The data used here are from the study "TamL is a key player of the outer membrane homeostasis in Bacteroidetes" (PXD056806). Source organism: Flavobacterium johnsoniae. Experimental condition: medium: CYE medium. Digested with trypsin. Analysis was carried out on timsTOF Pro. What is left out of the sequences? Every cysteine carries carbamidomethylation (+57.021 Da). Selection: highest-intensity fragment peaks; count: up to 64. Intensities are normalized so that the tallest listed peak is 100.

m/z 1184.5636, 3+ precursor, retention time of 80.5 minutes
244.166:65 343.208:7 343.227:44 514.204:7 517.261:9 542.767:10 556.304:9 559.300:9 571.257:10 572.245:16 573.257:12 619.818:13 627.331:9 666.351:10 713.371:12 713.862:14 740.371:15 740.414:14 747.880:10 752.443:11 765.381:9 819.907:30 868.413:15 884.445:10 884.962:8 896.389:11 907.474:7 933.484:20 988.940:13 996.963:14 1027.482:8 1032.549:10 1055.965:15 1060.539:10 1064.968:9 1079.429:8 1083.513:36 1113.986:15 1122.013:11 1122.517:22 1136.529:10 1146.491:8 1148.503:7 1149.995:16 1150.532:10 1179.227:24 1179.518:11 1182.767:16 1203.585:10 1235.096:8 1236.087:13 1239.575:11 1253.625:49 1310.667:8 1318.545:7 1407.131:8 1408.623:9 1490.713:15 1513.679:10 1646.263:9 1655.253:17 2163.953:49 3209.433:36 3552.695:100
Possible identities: {"DLLSFYEYDGDNGPVVQ[+0.9840]GSALGGLNNDPNWVPK": "about even, 45%", "DLLSFYEYDGDN[+0.9840]GPVVQGSALGGLNNDPNWVPK": "less likely, 35%", "DLLSFYEYDGDNGPVVQGSALGGLNNDPNWVPK picked at isotope +1": "less likely, 5%"}
Organism: Flavobacterium johnsoniae
Measured neutral mass: 3550.669 Da
Assigned peaks, taking the likeliest candidate: 244.166 (y2) | 343.227 (y3) | 740.414 (y6) | 747.880 (y14^2) | 819.907 (y16^2) | 868.413 (b7) | 884.445 (y17^2) | 1060.539 (y21^2) | 1083.513 (y9) | 1146.491 (b9) | 1203.585 (y24^2) | 1253.625 (y11) | 1310.667 (y12) | 1318.545 (b11) | 1407.131 (y27^2) | 3209.433 (b30)